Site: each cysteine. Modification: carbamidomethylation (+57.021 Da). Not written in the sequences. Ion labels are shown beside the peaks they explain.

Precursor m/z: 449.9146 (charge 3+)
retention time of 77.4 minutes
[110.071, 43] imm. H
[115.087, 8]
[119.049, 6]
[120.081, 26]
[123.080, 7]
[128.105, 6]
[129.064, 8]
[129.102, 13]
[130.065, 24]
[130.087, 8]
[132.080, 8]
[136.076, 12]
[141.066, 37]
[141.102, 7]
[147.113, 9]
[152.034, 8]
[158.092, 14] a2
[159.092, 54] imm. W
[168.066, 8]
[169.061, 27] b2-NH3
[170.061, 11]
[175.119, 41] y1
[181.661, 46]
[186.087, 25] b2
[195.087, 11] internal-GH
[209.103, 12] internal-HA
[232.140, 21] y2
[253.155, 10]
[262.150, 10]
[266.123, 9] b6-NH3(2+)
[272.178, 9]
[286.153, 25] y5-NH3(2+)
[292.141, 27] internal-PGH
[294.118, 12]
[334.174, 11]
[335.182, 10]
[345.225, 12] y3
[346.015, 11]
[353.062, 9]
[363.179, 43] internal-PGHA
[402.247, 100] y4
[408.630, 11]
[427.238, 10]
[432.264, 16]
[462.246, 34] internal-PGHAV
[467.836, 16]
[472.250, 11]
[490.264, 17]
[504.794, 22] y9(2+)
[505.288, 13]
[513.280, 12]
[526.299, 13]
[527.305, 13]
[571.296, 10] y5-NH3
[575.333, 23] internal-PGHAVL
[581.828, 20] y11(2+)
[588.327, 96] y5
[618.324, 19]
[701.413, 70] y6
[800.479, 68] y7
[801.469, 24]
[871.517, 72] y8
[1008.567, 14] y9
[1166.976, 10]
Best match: ANPGHAVLWGLGR
Certainty: 99%
Close rivals: n/a
Precursor error: +0.9 ppm | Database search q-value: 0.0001 | Protein: Phenolphthiocerol/phthiocerol polyketide synthase subunit B (ppsB, P9WQE5) | Neutral mass: 1346.722 Da | Stretches of unproven order: A1-N2, P3-G4

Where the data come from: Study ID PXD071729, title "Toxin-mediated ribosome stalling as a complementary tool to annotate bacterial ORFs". The sample was sourced from Mycobacterium tuberculosis H37Rv. Proteins were digested with trypsin. Data were collected on Orbitrap Eclipse.